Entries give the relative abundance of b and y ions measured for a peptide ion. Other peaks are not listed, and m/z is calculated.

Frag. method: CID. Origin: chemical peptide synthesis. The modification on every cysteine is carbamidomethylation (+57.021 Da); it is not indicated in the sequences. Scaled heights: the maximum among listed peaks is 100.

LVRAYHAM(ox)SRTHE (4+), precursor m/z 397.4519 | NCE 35
x=143.063, h=1, id=y2++
x=148.060, h=13, id=y1
x=181.428, h=1, id=y4+++
x=185.134, h=6, id=b3++
x=213.160, h=1, id=b2
x=220.653, h=1, id=b4++
x=247.478, h=1, id=b6+++
x=259.450, h=1, id=y6+++
x=271.157, h=1, id=b7+++
x=271.638, h=1, id=y4++
x=283.129, h=2, id=y7+++
x=285.119, h=1, id=y2
x=302.184, h=1, id=b5++
x=315.154, h=1, id=y5++
x=320.169, h=3, id=b8+++
x=328.815, h=18, id=y8+++
x=369.261, h=2, id=b3
x=370.714, h=29, id=b6++
x=383.170, h=14, id=y9+++
x=386.167, h=12, id=y3
x=401.213, h=1, id=b10+++
x=406.232, h=6, id=b7++
x=424.190, h=39, id=y7++
x=434.896, h=5, id=b11+++
x=440.298, h=2, id=b4
x=458.883, h=58, id=y11+++
x=479.750, h=1, id=b8++
x=480.582, h=100, id=b12+++
x=491.905, h=41, id=y12+++
x=492.719, h=42, id=y8++
x=523.266, h=1, id=b9++
x=542.268, h=1, id=y4
x=574.251, h=1, id=y9++
x=601.317, h=2, id=b10++
x=603.361, h=10, id=b5
x=609.770, h=1, id=y10++
x=629.300, h=3, id=y5
x=651.840, h=3, id=b11++
x=740.420, h=2, id=b6
x=776.336, h=1, id=y6
x=811.457, h=1, id=b7
x=847.373, h=1, id=y7

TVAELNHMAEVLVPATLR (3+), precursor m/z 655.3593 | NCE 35
x=195.129, h=1, id=y3++
x=201.123, h=1, id=b2
x=272.160, h=1, id=b3
x=279.174, h=5, id=y5++
x=288.203, h=1, id=y2
x=328.708, h=2, id=y6++
x=383.198, h=1, id=b7++
x=385.250, h=1, id=y7++
x=389.251, h=1, id=y3
x=401.203, h=1, id=b4
x=434.784, h=1, id=y8++
x=448.718, h=1, id=b8++
x=460.288, h=2, id=y4
x=484.237, h=1, id=b9++
x=499.306, h=1, id=y9++
x=514.287, h=1, id=b5
x=534.824, h=1, id=y10++
x=548.758, h=13, id=b10++
x=557.341, h=100, id=y5
x=598.292, h=64, id=b11++
x=600.344, h=1, id=y11++
x=628.330, h=1, id=b6
x=654.834, h=1, id=b12++
x=668.874, h=1, id=y12++
x=725.895, h=1, id=y13++
x=765.389, h=1, id=b7
x=769.493, h=11, id=y7
x=782.437, h=1, id=y14++
x=788.414, h=1, id=b15++
x=838.937, h=1, id=b16++
x=846.959, h=1, id=y15++
x=868.561, h=1, id=y8
x=882.477, h=5, id=y16++
x=895.479, h=1, id=b17++
x=896.429, h=1, id=b8
x=967.467, h=1, id=b9
x=997.604, h=1, id=y9
x=1068.641, h=1, id=y10
x=1096.509, h=8, id=b10
x=1195.578, h=7, id=b11
x=1199.682, h=1, id=y11
x=1308.662, h=2, id=b12
x=1407.730, h=2, id=b13

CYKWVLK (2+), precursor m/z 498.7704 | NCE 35
x=147.113, h=15, id=y1
x=260.197, h=29, id=y2
x=273.176, h=1, id=y4++
x=319.641, h=1, id=b4++
x=324.101, h=15, id=b2
x=337.223, h=4, id=y5++
x=359.265, h=14, id=y3
x=369.176, h=4, id=b5++
x=418.755, h=7, id=y6++
x=452.196, h=9, id=b3
x=545.345, h=45, id=y4
x=638.276, h=10, id=b4
x=673.440, h=69, id=y5
x=737.344, h=49, id=b5
x=836.503, h=6, id=y6
x=850.428, h=100, id=b6